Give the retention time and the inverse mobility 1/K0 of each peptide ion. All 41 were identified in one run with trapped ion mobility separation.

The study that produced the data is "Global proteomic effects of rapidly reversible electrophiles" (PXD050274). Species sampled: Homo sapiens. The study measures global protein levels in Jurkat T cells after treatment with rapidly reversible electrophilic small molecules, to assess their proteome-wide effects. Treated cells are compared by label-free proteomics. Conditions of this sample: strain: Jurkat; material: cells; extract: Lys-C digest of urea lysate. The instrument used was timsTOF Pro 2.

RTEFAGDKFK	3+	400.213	18.3	0.714
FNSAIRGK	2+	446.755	15.3	0.782
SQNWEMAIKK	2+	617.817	25.1	0.912
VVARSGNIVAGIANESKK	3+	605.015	23.4	0.904
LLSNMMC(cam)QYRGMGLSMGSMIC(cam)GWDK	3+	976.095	45.0	0.989
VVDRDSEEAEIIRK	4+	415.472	20.6	0.716
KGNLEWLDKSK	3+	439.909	23.2	0.718
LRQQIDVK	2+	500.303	17.5	0.853
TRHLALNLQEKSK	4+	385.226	18.5	0.712
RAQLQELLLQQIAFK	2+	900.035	42.3	1.112
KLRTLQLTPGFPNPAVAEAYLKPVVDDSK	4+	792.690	41.1	1.029
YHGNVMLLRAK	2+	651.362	22.4	0.972
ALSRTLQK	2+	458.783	15.3	0.792
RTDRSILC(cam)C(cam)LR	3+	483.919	21.6	0.807
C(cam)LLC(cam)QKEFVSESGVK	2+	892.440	28.6	1.091
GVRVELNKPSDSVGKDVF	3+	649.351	28.8	0.854
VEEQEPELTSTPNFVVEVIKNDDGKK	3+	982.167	39.0	0.947
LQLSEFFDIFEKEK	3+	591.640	48.6	0.840
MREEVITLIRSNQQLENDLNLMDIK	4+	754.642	43.3	0.965
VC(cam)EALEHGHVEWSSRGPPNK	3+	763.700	22.6	0.961
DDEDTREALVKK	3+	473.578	16.9	0.720
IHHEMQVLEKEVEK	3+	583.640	22.9	0.858
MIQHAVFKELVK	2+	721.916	26.7	1.008
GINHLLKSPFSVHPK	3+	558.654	26.9	0.830
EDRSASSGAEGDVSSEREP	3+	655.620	17.7	0.829
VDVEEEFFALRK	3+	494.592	37.3	0.759
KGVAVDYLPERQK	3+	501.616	22.6	0.797
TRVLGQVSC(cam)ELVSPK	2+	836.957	28.4	1.106
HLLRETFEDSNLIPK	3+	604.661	31.1	0.902
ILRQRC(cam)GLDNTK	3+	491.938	15.2	0.768
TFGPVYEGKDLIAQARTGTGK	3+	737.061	31.0	0.977
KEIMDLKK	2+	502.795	20.8	0.828
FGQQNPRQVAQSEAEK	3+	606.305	19.6	0.854
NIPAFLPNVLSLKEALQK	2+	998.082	46.3	1.228
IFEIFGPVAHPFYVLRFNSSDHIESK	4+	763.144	43.8	0.940
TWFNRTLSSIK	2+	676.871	31.7	0.989
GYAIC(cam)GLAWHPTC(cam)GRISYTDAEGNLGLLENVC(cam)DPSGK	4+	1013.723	41.4	1.145
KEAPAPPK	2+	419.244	12.0	0.713
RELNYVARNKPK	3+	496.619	14.3	0.812
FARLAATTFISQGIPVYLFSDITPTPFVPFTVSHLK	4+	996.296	54.6	1.184
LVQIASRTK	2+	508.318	18.0	0.846